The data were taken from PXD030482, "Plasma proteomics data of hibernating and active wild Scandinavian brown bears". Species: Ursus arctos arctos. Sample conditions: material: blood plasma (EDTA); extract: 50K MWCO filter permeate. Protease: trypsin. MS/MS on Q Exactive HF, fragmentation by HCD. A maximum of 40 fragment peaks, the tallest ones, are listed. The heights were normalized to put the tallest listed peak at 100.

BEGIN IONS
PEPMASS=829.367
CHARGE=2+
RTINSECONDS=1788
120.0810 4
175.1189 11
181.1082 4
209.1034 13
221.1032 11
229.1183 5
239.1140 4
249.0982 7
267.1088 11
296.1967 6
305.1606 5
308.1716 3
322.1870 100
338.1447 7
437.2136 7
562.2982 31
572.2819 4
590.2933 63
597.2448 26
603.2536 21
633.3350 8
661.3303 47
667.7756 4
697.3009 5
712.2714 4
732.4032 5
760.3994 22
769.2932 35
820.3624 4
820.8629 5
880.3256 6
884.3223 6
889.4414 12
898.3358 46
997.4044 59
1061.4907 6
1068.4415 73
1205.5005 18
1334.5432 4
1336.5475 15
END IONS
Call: (pyro)-QLVEHAVEGDC(cam)DFR, probability 0.99
Formula: C70H104N20O25S
Observed mass: 1656.719 Da
Order taken from the database: Q1-V3
Identified fragments:
- y(2)+, 322.1870
- y(9)+, 1068.4415
- b(5)+, 590.2933
- y(8)+, 997.4044
- b(6)+, 661.3303
- y(7)+, 898.3358
- y(6)+, 769.2932
- a(5)+, 562.2982
- y(4)+, 597.2448
- b(7)+, 760.3994
- y(10)++, 603.2536
- y(10)+, 1205.5005
- b(12)+, 1336.5475
- internal-HA, 209.1034
- b(8)+, 889.4414
- y(1)+, 175.1189
- internal-EH, 267.1088
- a(6)+, 633.3350
- y(3)+, 437.2136
- internal-EHA, 338.1447
- internal-EH-H2O, 249.0982
- b(10)+, 1061.4907
- y(7)-H2O+, 880.3256
- a(3)+, 296.1967
- prec-H2O++ M+1, 820.8629
- internal-VE, 229.1183
- a(7)+, 732.4032
- y(2)-NH3+, 305.1606
- prec-H2O++, 820.3624
- y(11)+, 1334.5432
- immonium F, 120.0810
- internal-EH-CO, 239.1140
- y(5)+, 712.2714
- b(5)-H2O+, 572.2819
- y(11)++, 667.7756
- internal-HA-CO, 181.1082
- internal-HAV, 308.1716